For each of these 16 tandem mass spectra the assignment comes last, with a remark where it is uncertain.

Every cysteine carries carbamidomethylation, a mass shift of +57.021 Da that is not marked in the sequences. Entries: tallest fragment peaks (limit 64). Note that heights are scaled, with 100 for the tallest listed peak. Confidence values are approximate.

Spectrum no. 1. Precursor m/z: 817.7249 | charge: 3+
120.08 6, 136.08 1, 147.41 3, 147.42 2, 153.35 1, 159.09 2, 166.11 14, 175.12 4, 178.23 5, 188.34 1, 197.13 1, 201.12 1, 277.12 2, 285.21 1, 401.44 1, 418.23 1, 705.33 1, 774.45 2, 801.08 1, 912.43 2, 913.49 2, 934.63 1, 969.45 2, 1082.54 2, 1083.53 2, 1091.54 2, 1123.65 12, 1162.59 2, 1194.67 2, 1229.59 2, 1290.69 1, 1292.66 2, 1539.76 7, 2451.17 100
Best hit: (pyro)-QLPFRGDDGIFEEEFIEDRR - 0.90
Precursor error: +1.1 ppm
Annotation: 175.12 = y1 | 166.11 = y2^2 | 418.23 = y6^2 | 1539.76 = y12 | 912.43 = b8 | 969.45 = b9 | 1082.54 = b10 | 1229.59 = b11 | 197.13 = a2 | 2451.17 = precursor | 120.08 = immonium F

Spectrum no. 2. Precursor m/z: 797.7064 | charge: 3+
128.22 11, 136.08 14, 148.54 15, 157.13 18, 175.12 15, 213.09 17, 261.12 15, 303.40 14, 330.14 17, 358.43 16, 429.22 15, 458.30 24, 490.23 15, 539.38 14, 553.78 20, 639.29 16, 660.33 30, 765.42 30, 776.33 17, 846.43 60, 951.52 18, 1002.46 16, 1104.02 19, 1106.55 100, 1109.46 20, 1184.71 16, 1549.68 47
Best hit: VGQALCAAACPDAPYSVAVGGDNK - 0.90
Precursor error: -0.9 ppm; From protein: Periodic tryptophan protein 1 homolog (LOC113492936, A0A7E5VDU5); Residues: 403-426
Annotation: 490.23 = y5 | 660.33 = y7 | 846.43 = y9 | 1106.55 = y11 | 553.78 = y11^2 | 1549.68 = y15 | 1002.46 = b10 | 213.09 = internal PD | 261.12 = internal PY | 136.08 = immonium Y

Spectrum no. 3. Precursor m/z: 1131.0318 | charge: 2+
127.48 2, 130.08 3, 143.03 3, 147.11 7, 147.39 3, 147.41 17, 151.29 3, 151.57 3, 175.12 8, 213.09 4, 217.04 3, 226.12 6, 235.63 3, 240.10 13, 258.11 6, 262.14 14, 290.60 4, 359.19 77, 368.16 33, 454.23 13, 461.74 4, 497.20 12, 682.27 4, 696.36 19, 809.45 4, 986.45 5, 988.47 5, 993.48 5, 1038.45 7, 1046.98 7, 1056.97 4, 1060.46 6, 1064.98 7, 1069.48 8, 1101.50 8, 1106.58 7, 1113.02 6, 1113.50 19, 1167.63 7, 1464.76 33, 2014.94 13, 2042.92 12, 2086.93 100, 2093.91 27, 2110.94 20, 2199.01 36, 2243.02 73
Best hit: (pyro)-QQQEQGDPEAPQLDELIPDK - 0.90
Precursor error: -0.2 ppm
Annotation: 147.11 = y1 | 262.14 = y2 | 359.19 = y3 | 1167.63 = y10 | 1464.76 = y13 | 240.10 = b2 | 368.16 = b3 | 497.20 = b4 | 682.27 = b6 | 130.08 = y1-NH3 | 454.23 = internal PQLD | 696.36 = internal PQLDEL

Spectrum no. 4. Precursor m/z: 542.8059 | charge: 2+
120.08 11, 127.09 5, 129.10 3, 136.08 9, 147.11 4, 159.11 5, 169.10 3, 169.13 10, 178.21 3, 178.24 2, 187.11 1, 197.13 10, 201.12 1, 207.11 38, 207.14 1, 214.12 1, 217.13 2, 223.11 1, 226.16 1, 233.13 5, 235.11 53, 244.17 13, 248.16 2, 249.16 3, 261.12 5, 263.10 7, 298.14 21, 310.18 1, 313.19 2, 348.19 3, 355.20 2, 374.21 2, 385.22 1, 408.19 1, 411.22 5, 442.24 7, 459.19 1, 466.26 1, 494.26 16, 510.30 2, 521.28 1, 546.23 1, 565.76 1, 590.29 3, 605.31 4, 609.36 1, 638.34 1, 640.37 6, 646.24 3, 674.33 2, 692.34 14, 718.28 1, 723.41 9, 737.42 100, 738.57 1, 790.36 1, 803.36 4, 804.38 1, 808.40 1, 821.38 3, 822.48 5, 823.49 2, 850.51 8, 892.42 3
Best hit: SFIPVPAEPK - 0.98
Precursor error: +0.7 ppm; From protein: RNA methyltransferase (LOC113501483, A0A7E5WCT1); Residues: 420-429
Annotation: 147.11 = y1 | 244.17 = y2 | 640.37 = y6 | 737.42 = y7 | 850.51 = y8 | 235.11 = b2 | 348.19 = b3 | 129.10 = y1-H2O | 226.16 = y2-H2O | 355.20 = y3-H2O | 207.11 = a2 | 169.10 = internal PA | 169.13 = internal PV-CO | 197.13 = internal PV | 298.14 = internal PAE | 494.26 = internal PVPAE | 120.08 = immonium F

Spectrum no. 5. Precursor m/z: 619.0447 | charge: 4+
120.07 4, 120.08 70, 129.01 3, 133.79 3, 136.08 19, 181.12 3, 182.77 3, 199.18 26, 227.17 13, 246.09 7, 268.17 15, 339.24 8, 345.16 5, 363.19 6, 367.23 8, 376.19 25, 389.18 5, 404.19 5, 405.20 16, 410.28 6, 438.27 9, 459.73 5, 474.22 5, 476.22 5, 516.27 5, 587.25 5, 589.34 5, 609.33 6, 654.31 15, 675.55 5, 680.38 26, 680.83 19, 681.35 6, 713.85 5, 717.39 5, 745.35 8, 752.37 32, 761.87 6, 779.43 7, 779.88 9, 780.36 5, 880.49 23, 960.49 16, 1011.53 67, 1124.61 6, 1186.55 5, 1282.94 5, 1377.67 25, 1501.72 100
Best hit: MNVLHWHIVDDQSFPYQSEK - 0.90
Precursor error: -1.4 ppm
Annotation: 363.19 = y3 | 654.31 = y5 | 376.19 = y6^2 | 246.09 = b2 | 345.16 = b3 | 459.73 = b7^2 | 516.27 = b8^2 | 680.83 = b11^2 | 474.22 = y4-NH3 | 389.18 = internal PYQ | 476.22 = internal PYQS | 120.08 = immonium F | 136.08 = immonium Y

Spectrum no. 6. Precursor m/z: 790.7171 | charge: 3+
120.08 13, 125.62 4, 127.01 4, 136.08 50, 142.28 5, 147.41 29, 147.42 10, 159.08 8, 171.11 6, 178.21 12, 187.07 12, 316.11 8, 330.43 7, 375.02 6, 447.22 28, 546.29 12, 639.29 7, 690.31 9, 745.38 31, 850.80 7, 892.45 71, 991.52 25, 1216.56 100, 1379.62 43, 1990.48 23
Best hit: DAELQRPYDAGYVFAQVNADK - 0.90
Precursor error: +0.3 ppm; From protein: protein-glutamine gamma-glutamyltransferase (LOC113493318, A0A7E5VFI1); Residues: 437-457
Annotation: 447.22 = y4 | 546.29 = y5 | 745.38 = y7 | 892.45 = y8 | 991.52 = y9 | 187.07 = b2 | 316.11 = b3 | 1216.56 = b11 | 1379.62 = b12 | 690.31 = b12^2 | 159.08 = a2 | 120.08 = immonium F | 136.08 = immonium Y

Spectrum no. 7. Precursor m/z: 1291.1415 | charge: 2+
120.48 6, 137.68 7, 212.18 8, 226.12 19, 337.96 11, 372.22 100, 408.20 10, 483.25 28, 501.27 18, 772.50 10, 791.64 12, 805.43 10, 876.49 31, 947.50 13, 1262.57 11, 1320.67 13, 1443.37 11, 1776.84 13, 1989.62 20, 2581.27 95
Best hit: HGAAALGNLAASLGDSGMMLLEEPQK - 0.60; else anything else - 0.40
Annotation: 372.22 = y3 | 501.27 = y4 | 1776.84 = y17 | 408.20 = b5 | 805.43 = b9 | 947.50 = b11 | 483.25 = y4-H2O | 2581.27 = precursor | 226.12 = internal PQ

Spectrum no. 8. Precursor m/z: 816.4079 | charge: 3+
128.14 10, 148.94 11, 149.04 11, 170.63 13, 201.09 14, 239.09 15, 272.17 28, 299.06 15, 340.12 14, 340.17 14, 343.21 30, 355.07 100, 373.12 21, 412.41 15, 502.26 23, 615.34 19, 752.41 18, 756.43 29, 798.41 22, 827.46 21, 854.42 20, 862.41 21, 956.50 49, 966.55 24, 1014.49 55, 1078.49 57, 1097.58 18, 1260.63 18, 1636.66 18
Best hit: KQLESAVAEISNVSEGEM(ox)SVAPR - 0.90
Precursor error: +0.4 ppm
Annotation: 272.17 = y2 | 343.21 = y3 | 862.41 = y8 | 1078.49 = y10 | 756.43 = b7 | 827.46 = b8 | 956.50 = b9 | 798.41 = y8-CH4SO | 1014.49 = y10-CH4SO

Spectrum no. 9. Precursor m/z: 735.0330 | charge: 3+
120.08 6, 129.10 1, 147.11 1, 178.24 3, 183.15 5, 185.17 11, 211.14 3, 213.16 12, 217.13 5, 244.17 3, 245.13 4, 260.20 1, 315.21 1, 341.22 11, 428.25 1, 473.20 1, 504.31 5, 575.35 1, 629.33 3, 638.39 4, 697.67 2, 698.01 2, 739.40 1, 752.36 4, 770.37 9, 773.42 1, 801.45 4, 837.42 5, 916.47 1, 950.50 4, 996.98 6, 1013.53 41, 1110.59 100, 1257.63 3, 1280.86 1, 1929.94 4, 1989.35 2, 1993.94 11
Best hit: LPPSEEKEDDLLDM(ox)APFLK - 0.90
Precursor error: +0.3 ppm; From protein: Adrenodoxin-like protein, mitochondrial (LOC113505577, A0A7E5WUE0); Residues: 110-128
Annotation: 147.11 = y1 | 260.20 = y2 | 504.31 = y4 | 575.35 = y5 | 837.42 = y7 | 950.50 = y8 | 996.98 = y17^2 | 211.14 = b2 | 129.10 = y1-H2O | 773.42 = y7-CH4SO | 183.15 = a2 | 120.08 = immonium F

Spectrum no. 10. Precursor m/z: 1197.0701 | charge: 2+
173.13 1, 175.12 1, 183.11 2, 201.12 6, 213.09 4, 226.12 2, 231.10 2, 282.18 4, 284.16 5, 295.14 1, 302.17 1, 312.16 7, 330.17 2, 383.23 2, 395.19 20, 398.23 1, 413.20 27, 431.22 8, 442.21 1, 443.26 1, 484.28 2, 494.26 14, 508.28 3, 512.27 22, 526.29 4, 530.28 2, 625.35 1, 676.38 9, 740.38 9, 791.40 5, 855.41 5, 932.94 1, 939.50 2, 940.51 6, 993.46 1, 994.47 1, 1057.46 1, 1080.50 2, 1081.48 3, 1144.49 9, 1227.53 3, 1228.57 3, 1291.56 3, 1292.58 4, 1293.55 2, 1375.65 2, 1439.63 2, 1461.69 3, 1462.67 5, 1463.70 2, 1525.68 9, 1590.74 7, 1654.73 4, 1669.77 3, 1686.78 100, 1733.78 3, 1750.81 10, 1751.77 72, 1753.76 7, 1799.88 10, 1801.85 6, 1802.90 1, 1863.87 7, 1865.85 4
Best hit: ETVTVLPGASFFSSDDSFAM(ox)IR - 0.99
Precursor error: -0.0 ppm; From protein: Succinyl-CoA:3-ketoacid-coenzyme A transferase (LOC113502260, A0A7E5WHC6); Residues: 364-385
Annotation: 175.12 = y1 | 740.38 = y6 | 855.41 = y7 | 1057.46 = y9 | 1144.49 = y10 | 1291.56 = y11 | 1525.68 = y13 | 1750.81 = y16 | 1863.87 = y17 | 231.10 = b2 | 330.17 = b3 | 431.22 = b4 | 530.28 = b5 | 676.38 = y6-CH4SO | 791.40 = y7-CH4SO | 993.46 = y9-CH4SO | 1080.50 = y10-CH4SO | 1686.78 = y16-CH4SO | 1733.78 = y16-NH3 | 213.09 = b2-H2O | 312.16 = b3-H2O | 413.20 = b4-H2O | 512.27 = b5-H2O | 625.35 = b6-H2O | 302.17 = a3 | 226.12 = internal PGA | 994.47 = y9-CH4SO isotope

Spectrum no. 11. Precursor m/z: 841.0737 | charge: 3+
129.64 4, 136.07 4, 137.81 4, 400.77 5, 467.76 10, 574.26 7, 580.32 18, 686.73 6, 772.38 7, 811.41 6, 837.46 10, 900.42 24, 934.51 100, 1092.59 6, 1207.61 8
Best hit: GDTGREGVAGPPGYDGTPGSLGPPGPR - 0.60; else anything else - 0.40
Annotation: 580.32 = y6 | 837.46 = y9 | 934.51 = y10 | 467.76 = y10^2 | 1092.59 = y12 | 1207.61 = y13 | 811.41 = y17^2 | 900.42 = b10 | 136.07 = immonium Y

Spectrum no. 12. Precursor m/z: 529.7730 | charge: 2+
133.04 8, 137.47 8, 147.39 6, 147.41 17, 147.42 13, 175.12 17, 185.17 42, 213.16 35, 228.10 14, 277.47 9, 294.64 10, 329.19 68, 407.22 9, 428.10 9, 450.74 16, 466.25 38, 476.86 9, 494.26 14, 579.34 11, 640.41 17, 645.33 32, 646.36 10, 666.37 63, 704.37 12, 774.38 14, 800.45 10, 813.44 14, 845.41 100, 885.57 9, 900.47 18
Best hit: ASSFSIHPGR - 0.99
Precursor error: +0.9 ppm
Annotation: 175.12 = y1 | 329.19 = y3 | 466.25 = y4 | 579.34 = y5 | 666.37 = y6 | 813.44 = y7 | 407.22 = y7^2 | 900.47 = y8 | 450.74 = y8^2 | 494.26 = y9^2 | 228.10 = b3-H2O

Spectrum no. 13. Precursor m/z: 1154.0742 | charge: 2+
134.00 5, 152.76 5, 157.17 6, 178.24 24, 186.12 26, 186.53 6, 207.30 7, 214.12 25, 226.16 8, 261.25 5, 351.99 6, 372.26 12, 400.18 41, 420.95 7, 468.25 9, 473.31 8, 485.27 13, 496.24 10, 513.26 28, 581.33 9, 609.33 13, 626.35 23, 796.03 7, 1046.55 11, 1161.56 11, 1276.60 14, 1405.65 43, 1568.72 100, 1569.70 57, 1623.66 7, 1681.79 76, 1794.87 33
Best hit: NVEGLLIYEDDSSGLNDTPKK - 0.99
Precursor error: +2.6 ppm; From protein: Uncharacterized protein LOC113496571 (LOC113496571, A0A7E5VU14); Residues: 307-327
Annotation: 372.26 = y3 | 473.31 = y4 | 1046.55 = y10 | 1161.56 = y11 | 1276.60 = y12 | 1405.65 = y13 | 1568.72 = y14 | 1681.79 = y15 | 1794.87 = y16 | 214.12 = b2 | 400.18 = b4 | 513.26 = b5 | 626.35 = b6 | 496.24 = b5-NH3 | 609.33 = b6-NH3 | 186.12 = a2 | 485.27 = a5 | 226.16 = internal PK

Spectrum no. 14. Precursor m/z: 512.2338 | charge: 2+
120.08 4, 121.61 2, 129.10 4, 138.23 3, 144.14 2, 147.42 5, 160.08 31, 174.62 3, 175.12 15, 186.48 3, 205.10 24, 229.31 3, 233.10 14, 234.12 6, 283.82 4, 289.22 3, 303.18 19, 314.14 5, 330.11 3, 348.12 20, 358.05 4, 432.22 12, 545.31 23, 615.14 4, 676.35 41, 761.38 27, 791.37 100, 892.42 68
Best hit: MTDMLEQR - 0.99
Precursor error: +0.5 ppm; From protein: Transforming acidic coiled-coil-containing protein 2-like (LOC113498922, A0A7E5W2Z2); Residues: 78-85
Annotation: 175.12 = y1 | 303.18 = y2 | 432.22 = y3 | 545.31 = y4 | 676.35 = y5 | 791.37 = y6 | 892.42 = y7 | 233.10 = b2 | 348.12 = b3 | 330.11 = b3-H2O | 205.10 = a2

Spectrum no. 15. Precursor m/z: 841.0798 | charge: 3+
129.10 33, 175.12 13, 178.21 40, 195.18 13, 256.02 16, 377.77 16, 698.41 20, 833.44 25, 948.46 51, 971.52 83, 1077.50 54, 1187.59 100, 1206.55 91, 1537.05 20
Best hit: RLILDSSADSEKEEDMVEWLR - 0.90
Precursor error: +0.4 ppm
Annotation: 175.12 = y1 | 833.44 = y6 | 948.46 = y7 | 1077.50 = y8 | 1206.55 = y9 | 698.41 = b6 | 971.52 = b9 | 1187.59 = b11

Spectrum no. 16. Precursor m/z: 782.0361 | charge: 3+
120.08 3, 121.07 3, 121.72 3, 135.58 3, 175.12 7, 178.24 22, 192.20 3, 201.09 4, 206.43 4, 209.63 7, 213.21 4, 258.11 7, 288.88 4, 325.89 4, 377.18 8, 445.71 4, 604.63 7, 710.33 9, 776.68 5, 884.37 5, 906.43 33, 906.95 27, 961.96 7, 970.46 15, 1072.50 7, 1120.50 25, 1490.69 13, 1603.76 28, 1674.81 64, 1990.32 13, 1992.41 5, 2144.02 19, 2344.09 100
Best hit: AEGFQHALAALDTEAGDNDSRR - 0.99
Precursor error: +1.1 ppm; From protein: Cell division control protein 45 homolog (LOC113494505, A0A7E5VK35); Residues: 369-390
Annotation: 175.12 = y1 | 209.63 = y3^2 | 445.71 = y8^2 | 1120.50 = y10 | 710.33 = y13^2 | 1490.69 = y14 | 1603.76 = y15 | 1674.81 = y16 | 906.43 = y17^2 | 970.46 = y18^2 | 2144.02 = y20 | 1072.50 = y20^2 | 201.09 = b2 | 258.11 = b3 | 961.96 = y18-NH3^2 | 2344.09 = precursor | 120.08 = immonium F

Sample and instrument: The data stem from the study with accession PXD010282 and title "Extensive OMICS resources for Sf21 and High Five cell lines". Organisms in this study: Spodoptera frugiperda and Trichoplusia ni. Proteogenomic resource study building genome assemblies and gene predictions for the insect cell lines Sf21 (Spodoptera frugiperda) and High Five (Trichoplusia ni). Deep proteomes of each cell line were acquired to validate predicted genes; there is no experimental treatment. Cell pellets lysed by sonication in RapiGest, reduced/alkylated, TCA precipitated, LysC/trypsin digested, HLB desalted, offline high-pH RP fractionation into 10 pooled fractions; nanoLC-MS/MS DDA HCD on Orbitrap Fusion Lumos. The protease here was trypsin. Multiply charged fragments may be listed at their singly charged m/z, since the data were charge-deconvoluted.